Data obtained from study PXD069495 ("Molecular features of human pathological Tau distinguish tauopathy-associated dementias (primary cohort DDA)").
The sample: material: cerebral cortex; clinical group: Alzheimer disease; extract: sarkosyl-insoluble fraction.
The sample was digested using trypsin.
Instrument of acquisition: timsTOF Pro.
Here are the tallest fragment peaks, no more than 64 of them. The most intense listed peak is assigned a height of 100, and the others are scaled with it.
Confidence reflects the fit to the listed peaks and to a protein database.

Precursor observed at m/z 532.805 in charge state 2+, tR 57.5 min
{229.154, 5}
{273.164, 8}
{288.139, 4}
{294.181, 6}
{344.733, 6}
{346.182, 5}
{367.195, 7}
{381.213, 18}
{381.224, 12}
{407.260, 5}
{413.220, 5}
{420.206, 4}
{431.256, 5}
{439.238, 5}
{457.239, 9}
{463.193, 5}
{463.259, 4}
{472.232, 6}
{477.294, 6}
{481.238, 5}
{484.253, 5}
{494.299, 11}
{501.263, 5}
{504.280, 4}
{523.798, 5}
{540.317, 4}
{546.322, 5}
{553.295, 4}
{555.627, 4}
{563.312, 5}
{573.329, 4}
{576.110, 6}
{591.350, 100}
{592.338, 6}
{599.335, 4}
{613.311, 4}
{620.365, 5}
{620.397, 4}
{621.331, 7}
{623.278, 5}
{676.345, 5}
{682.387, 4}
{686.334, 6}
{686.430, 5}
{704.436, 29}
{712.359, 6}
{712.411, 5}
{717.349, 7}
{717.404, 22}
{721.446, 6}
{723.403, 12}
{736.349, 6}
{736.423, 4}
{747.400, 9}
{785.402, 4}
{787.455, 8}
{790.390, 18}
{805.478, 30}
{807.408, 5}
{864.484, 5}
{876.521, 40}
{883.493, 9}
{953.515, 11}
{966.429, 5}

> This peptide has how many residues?
Residue count: 10.

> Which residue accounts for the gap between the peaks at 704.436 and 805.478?
For a gap of 101.042, the match is threonine (T), with residue mass 101.048.

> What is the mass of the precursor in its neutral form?
Neutral mass: 1063.595 Da; formula: (m/z − 1.00728) × 2.

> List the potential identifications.
STATLPLSFK - 99%

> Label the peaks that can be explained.
ion	m/z
y2	294.181
y3	381.213
y4	494.299
y5	591.350
y6	704.436
y7	805.478
y8	876.521
y5-H2O	573.329
y6-H2O	686.430
b6-H2O	553.295
prec-H2O++	523.798

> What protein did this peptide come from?
Muscarinic acetylcholine receptor M3 (CHRM3, P20309), residues 450 to 459.

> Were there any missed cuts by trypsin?
Zero missed sites.